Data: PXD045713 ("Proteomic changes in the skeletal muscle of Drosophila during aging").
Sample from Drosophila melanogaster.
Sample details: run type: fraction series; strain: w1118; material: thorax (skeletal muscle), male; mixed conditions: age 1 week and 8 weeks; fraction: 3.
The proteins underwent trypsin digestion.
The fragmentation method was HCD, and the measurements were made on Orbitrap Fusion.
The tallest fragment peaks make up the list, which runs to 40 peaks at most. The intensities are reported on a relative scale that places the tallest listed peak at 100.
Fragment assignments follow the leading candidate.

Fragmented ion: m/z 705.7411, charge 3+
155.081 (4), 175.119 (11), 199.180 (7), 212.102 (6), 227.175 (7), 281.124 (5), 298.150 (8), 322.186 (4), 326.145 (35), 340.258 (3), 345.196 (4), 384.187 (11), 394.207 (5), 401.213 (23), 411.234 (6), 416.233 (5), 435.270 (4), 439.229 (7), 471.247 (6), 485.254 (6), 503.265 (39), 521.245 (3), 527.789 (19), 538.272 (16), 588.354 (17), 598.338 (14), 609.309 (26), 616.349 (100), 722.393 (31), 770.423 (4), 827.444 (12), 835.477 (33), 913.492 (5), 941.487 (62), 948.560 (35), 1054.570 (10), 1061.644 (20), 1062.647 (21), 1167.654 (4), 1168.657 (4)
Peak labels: 175.119 y1 | 401.213 y3 | 538.272 y4 | 609.309 y5 | 722.393 y6 | 835.477 y7 | 948.560 y8 | 1061.644 y9 | 345.196 b1 | 416.233 b2 | 503.265 b3 | 616.349 b4 | 770.423 b6 | 827.444 b7 | 941.487 b8 | 1054.570 b9 | 1167.654 b10 | 384.187 y3-NH3 | 521.245 y4-NH3 | 485.254 b3-H2O | 598.338 b4-H2O | 588.354 a4 | 913.492 a8 | 155.081 internal PG | 199.180 internal IL-CO | 212.102 internal PGG | 227.175 internal IL | 322.186 internal IAH | 326.145 internal PGGN | 340.258 internal ILL | 435.270 internal LIAH | 439.229 internal PGGNI | 1062.647 y9 M+1 | 1168.657 b10 M+1
Shortlist:
1. [+229.1629]-DASIPGGNILLLIAHPER, 99%
Formula: C92[13C]4H160N25[15N]O27; Bond coverage: 15 of 17; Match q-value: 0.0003; Measured neutral mass: 2114.201 Da